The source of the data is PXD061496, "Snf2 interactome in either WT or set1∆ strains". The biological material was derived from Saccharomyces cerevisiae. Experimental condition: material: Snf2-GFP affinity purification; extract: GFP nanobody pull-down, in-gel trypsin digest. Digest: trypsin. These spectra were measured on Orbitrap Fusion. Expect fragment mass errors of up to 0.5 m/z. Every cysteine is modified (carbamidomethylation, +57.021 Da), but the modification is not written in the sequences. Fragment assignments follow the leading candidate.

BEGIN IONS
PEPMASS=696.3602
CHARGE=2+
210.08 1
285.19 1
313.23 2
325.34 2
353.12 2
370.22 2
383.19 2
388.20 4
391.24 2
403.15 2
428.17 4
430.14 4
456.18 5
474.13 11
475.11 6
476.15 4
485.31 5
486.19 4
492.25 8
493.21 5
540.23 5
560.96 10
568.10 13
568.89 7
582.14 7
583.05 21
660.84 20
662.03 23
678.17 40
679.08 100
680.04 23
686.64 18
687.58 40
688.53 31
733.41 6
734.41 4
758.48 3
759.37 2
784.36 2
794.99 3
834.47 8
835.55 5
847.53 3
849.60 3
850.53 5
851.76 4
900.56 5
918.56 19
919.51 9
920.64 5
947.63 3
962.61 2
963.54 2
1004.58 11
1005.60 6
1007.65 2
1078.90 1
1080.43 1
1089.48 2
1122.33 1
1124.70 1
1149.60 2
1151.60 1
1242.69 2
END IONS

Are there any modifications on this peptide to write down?
None.

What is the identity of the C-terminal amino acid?
Arginine [R].

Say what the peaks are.
391.24 = y3 +TDR | 492.25 = y4 +T | 733.41 = y7 +AAV | 834.47 = y8 +T | 947.63 = y9 +L | 1004.58 = y10 +G | 388.20 = b5 | 900.56 = b11 | 370.22 = b5-H2O | 428.17 = b6-NH3 | 540.23 = b7-H2O | 474.13 = y9^2 or y4-H2O | 687.58 = precursor-H2O^2 | 835.55 = y8 isotope | 1005.60 = y10 isotope

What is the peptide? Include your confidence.
#1 GSSGVGLTAAVTTDR (prob. 99%)

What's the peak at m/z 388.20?
m/z 388.20 corresponds to b5, i.e. the first 5 residues (GSSGV), charge 1+.

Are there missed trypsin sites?
It has none.

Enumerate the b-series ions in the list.
b5 and b11.